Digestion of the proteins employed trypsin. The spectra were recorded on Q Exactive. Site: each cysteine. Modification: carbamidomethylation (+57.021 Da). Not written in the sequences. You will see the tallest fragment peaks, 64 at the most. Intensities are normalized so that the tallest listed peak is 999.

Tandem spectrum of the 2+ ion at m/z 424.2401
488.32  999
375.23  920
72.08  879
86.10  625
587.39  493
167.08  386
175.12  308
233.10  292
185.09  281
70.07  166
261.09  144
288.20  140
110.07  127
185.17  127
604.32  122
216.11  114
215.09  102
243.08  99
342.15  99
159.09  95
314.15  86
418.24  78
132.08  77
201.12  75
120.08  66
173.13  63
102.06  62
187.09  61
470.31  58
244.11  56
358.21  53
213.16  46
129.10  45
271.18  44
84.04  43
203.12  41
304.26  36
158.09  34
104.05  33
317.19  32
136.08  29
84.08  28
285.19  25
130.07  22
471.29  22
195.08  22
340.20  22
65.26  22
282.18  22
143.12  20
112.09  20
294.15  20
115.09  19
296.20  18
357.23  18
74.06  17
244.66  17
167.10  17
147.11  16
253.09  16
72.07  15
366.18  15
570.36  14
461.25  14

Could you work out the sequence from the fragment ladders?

The precursor, m/z 424.2401 with charge state 2+, has neutral mass 846.466 Da.

Start at 19.018 (water plus a proton) and follow the y series from the C-terminus:
y1 175.12: +156.10 = R
y2 288.20: +113.08 = L/I
y3 375.23: +87.03 = S
y4 488.32: +113.09 = L/I
y5 587.39: +99.07 = V
Subtract the last y ion from the whole peptide (MH+): 260.08 = maybe E + M; order not shown

These steps get as far as <260.08>VLSLR, leaving the gaps open. Leu and Ile weigh the same, so both are written L.

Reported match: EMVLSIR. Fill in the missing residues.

- EM: calculated 260.083, observed 260.08
Calculated mass 846.463 Da; observed 846.466 Da.

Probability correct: 0.99
Peaks accounted for:
| m/z | ion |
|---|---|
| 175.12 | y1 |
| 288.20 | y2 |
| 375.23 | y3 |
| 488.32 | y4 |
| 244.66 | y4 2+ |
| 587.39 | y5 |
| 261.09 | b2 |
| 158.09 | y1-NH3 |
| 271.18 | y2-NH3 |
| 357.23 | y3-H2O |
| 358.21 | y3-NH3 |
| 470.31 | y4-H2O |
| 471.29 | y4-NH3 |
| 570.36 | y5-NH3 |
| 285.19 | y5-H2O 2+ |
| 243.08 | b2-H2O |
| 342.15 | b3-H2O |
| 102.06 | a1 |
| 233.10 | a2 |
| 173.13 | int LS-CO |
| 185.17 | int VL-CO |
| 201.12 | int LS |
| 213.16 | int VL |
| 72.08 | V immonium |
| 84.04 | E-H2O immonium |
| 86.10 | L/I immonium |
| 104.05 | M immonium |
| 112.09 | R-NH3 immonium |